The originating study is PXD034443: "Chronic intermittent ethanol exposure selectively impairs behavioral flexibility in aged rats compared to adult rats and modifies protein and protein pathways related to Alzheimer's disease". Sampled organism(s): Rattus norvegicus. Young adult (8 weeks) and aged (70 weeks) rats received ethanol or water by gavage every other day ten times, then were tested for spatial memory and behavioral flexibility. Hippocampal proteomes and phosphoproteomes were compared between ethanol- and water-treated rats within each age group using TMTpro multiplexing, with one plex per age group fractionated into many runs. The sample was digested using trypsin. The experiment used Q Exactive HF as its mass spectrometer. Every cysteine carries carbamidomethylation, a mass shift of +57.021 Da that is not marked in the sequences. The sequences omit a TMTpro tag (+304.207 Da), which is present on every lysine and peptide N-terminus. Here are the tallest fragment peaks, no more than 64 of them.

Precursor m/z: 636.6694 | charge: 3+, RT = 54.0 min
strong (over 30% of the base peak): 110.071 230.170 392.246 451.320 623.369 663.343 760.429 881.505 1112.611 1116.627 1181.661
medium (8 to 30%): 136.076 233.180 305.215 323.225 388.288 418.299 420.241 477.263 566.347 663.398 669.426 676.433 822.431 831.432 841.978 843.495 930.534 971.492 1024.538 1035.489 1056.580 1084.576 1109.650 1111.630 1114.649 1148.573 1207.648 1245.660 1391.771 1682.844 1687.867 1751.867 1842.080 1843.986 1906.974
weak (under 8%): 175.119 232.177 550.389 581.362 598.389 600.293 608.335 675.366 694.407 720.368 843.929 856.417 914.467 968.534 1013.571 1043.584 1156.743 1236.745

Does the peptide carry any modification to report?
Yes, it carries oxidation on M6.

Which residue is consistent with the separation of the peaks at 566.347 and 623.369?
Here the gap is 57.022, a match for glycine (G) with its residue mass of 57.021.

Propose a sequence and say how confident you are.
DGWPAM[Oxidation]GIHGDK
Confidence in the match: 99%

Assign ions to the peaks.
451.320,y1
566.347,y2
623.369,y3
760.429,y4
930.534,y6
1245.660,y9
420.241,b1
477.263,b2
663.343,b3
831.432,b5
1035.489,b7
1148.573,b8
1013.571,y7-CH4SO
1181.661,y9-CH4SO
914.467,b6-CH4SO
971.492,b7-CH4SO
1084.576,b8-CH4SO
392.246,a1
110.071,H immonium
305.215,tag ion

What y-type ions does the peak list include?
y1, y2, y3, y4, y6 and y9.

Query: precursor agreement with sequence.
Theory gives m/z 636.6692; the error is then +0.4 ppm.

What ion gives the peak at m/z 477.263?
m/z 477.263: b2, the first 2 residues (DG), charge 1+.